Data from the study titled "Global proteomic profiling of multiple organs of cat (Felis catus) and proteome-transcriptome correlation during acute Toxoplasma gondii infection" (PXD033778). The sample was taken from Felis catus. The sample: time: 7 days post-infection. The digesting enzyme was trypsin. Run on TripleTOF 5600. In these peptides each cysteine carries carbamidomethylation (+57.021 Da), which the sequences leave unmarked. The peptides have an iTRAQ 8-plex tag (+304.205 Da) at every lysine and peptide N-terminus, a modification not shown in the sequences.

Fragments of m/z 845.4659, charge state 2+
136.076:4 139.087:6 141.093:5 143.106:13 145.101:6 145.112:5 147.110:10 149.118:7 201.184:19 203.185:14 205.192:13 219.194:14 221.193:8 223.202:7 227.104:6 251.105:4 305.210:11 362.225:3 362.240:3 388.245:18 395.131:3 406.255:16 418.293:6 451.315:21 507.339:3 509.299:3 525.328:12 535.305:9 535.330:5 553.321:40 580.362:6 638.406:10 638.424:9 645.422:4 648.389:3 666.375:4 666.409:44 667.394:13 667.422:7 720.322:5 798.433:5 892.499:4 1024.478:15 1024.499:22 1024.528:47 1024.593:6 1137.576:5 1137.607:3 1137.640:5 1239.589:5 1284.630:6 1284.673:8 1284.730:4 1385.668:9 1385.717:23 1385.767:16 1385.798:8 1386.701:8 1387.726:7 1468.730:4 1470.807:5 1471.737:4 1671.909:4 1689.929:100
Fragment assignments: 451.315 is y1 +K, 580.362 is y2 +E, 667.394 is y3 +S, 798.433 is y4 +M, 1024.528 is y6 +PE, 1137.607 is y7 +L, 1284.673 is y8 +F, 406.255 is b1 +T, 553.321 is b2 +F, 666.409 is b3 +L, 892.499 is b5 +PE, 525.328 is a2, 638.424 is a3, 1689.929 is p, 305.210 is cleaved tag
Best candidate: TFLPEMSEK (confidence 0.99)
Molecular formula: C62[13C]14H124N16[15N]2O22S; Error: -5.7 ppm; Intensity explained: 47%; Backbone bonds with an ion: 7 of 8; Protein: NADH dehydrogenase [ubiquinone] 1 alpha subcomplex subunit 10, mitochondrial (NDUFA10, A0ABI7X5N5); Residues: 244-252; Precursor neutral mass: 1688.917 Da; Order taken from the database: P4-E5